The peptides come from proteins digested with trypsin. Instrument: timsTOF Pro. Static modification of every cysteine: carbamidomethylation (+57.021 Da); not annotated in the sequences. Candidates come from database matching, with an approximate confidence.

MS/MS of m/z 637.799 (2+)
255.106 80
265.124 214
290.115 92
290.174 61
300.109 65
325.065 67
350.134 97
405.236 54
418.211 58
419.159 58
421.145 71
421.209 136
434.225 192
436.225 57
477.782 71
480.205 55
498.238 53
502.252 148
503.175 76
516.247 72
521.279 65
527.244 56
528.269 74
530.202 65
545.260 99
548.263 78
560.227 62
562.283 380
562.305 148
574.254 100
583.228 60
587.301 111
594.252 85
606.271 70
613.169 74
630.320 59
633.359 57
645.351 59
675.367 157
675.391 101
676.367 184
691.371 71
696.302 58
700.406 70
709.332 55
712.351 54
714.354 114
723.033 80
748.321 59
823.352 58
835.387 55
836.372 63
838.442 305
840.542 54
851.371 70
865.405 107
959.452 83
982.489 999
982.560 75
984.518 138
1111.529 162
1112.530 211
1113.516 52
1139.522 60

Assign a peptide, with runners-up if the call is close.
YEGSYIQSAEK
Chance of being right: 0.99

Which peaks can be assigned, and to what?
982.489,y9
562.283,y5
838.442,y7
265.124,a2
1112.530,y10 M+1
434.225,y4
1111.529,y10
675.367,y6
421.209,int GSYI
545.260,y5-NH3
350.134,b3
419.159,b4-H2O
823.352,b7-H2O

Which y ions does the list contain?
y4, y5, y6, y7, y9 and y10.

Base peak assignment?
mz=982.489; ion=y9; description=the last 9 residues (GSYIQSAEK), charge 1+